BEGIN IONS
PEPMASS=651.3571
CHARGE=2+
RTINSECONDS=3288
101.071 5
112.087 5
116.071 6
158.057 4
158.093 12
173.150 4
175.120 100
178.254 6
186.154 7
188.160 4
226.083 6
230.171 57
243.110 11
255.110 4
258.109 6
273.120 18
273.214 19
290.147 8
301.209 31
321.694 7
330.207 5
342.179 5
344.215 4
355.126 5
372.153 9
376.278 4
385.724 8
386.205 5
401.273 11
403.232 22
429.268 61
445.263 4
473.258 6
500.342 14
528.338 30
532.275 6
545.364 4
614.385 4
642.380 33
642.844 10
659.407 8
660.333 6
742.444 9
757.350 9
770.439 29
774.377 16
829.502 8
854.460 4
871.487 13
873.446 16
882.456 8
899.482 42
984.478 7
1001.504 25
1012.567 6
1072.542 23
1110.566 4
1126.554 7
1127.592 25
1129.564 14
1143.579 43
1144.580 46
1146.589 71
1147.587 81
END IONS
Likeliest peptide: [+229.1629]-AQVNQEIDR
Posterior probability: 99%
Could also be: none found
PTMs: a TMT 6/10/11-plex tag on the N-terminus; Explained intensity: 64%; Bond coverage: 8 of 8; Source protein: Uroporphyrinogen-III decarboxylase-like protein (Dhaf_2125, B8FS23); Position in protein: 313-321; Measured neutral mass: 1300.700 Da; Cleavage: one end was not made by the enzyme; Order not fixed by the main ion series: none
What each peak is:
mz,ion
101.071,immonium Q
112.087,immonium R-NH3
158.093,y1-NH3
175.120,y1
230.171,intact tag
243.110,int(NQ)
258.109,int(QE)
273.120,y2-NH3
273.214,a1
290.147,y2
301.209,b1
342.179,int(QVN)
372.153,int(NQE)
386.205,y3-NH3
401.273,a2
403.232,y3
429.268,b2
500.342,a3
528.338,b3
532.275,y4
614.385,a4
642.380,b4
642.844,p-NH3^2
660.333,y5
742.444,a5
757.350,y6-NH3
770.439,b5
774.377,y6
871.487,a6
873.446,y7
882.456,b6-NH3
899.482,b6
984.478,y8-NH3
1001.504,y8
1012.567,b7
1110.566,b8-NH3
1127.592,b8

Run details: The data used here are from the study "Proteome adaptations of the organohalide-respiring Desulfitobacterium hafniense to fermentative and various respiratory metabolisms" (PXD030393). Organism of origin: Desulfitobacterium hafniense DCB-2. Sample conditions: strain: DCB-2; material: cells; extract: OFF-Gel peptide fraction; fraction: 02. Proteolysis was carried out with trypsin. Mass spectrometer: Orbitrap Fusion Lumos. Fragmentation method: HCD.